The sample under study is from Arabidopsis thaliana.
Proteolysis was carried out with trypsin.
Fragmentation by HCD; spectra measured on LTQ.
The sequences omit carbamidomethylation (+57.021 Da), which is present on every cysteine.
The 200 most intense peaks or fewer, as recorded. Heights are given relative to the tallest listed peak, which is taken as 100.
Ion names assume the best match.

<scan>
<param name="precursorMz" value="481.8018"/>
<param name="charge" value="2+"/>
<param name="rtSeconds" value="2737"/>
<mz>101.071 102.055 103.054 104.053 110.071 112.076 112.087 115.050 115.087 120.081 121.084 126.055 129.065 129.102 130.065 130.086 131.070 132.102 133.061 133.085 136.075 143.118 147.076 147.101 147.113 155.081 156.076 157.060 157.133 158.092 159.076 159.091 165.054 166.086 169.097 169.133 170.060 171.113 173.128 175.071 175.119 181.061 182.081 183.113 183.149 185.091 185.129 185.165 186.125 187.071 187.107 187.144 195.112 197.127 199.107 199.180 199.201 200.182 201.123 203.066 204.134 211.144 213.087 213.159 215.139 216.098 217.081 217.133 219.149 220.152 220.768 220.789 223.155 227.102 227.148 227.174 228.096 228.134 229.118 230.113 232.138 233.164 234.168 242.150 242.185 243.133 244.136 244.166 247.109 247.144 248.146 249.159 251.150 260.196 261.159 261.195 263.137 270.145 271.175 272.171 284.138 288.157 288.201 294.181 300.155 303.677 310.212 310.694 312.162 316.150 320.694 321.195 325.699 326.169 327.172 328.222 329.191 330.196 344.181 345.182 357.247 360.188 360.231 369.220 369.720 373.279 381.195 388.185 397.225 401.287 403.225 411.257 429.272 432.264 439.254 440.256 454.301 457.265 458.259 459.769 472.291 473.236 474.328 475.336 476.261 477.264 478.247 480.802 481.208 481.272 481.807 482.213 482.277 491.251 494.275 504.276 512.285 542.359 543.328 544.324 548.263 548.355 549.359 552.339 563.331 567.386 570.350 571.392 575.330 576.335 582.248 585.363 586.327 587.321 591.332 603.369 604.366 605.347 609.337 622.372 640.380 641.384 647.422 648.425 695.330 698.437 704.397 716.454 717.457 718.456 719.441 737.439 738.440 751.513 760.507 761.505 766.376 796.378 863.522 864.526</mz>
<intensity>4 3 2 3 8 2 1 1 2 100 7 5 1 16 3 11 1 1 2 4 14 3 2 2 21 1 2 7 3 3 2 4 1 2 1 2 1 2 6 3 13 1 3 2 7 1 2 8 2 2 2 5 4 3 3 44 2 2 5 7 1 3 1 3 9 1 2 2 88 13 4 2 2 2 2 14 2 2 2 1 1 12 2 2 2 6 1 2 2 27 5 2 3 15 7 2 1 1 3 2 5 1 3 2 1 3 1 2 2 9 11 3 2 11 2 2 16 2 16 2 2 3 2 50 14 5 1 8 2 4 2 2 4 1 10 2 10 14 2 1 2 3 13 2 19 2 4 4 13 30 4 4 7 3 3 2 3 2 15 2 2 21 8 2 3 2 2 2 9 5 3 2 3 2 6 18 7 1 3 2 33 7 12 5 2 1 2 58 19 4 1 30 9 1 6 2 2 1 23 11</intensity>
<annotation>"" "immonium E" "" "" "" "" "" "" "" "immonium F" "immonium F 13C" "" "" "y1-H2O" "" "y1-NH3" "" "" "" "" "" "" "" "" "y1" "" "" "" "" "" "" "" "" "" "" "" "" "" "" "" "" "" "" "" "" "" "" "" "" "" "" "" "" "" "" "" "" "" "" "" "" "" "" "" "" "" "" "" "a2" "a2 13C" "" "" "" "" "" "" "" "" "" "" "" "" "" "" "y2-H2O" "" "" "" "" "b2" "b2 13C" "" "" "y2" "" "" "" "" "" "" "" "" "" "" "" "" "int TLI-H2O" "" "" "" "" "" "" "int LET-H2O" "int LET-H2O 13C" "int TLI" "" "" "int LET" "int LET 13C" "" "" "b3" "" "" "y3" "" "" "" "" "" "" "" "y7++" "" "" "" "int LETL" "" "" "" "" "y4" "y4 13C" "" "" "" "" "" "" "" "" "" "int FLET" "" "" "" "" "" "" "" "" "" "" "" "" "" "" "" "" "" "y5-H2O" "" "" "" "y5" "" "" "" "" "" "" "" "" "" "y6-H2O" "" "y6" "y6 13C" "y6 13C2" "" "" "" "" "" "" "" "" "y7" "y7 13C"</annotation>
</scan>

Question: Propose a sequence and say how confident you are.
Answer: VFLETLIK, probability 99%

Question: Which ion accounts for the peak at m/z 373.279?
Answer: m/z 373.279 is labelled y3, which refers to the last 3 residues (LIK), charge 1+.

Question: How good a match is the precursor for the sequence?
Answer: That is an error of +4.4 ppm, since the calculated m/z is 481.7997.